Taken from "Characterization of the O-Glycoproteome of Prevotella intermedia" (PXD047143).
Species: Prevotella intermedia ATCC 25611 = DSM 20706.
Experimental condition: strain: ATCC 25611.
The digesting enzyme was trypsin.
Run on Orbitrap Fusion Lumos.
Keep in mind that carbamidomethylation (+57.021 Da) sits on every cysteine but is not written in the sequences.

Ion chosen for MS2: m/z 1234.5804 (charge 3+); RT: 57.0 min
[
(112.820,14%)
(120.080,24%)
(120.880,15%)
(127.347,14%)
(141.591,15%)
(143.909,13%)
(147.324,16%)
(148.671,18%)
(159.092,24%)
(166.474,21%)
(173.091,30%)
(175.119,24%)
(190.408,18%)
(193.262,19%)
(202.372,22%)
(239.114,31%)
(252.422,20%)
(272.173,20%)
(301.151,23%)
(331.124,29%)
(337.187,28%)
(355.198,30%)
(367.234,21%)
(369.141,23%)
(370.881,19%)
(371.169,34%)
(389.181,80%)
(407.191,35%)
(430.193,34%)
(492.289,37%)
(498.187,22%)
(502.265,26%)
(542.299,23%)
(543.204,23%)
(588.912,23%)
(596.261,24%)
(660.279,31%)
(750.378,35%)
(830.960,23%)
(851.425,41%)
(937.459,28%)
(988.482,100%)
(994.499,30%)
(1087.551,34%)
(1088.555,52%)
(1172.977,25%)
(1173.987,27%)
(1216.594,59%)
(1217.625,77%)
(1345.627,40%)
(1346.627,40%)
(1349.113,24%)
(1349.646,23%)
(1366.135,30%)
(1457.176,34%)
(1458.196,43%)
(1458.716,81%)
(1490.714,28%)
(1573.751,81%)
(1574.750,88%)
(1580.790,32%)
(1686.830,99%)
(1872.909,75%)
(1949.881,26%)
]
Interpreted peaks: 175.12 [y1 +R]; 492.29 [y4 +FGL]; 750.38 [y6 +EE]; 851.43 [y7 +T]; 988.48 [y8 +H]; 1087.55 [y9 +V]; 1216.59 [y10 +E]; 1345.63 [y11 +E]; 1458.72 [y12 +L]; 1573.75 [y13 +D]; 1686.83 [y14 +L]; 1872.91 [y15 +W]; 301.15 [b3 +VSN]; 430.19 [b4 +E]; 660.28 [b6 +TE]; 331.12 [internal SNE]; 120.08 [imm(F)]; 159.09 [imm(W)]; 1346.63 [y11+i]; 1574.75 [y13+i]
Possible peptides:
1. VSNETELQANDDAEEALWLDLEEVHTEEFGLR, toss-up
2. VSNETELQANDDAEEALWIDLEEVHTEEFGLR, long shot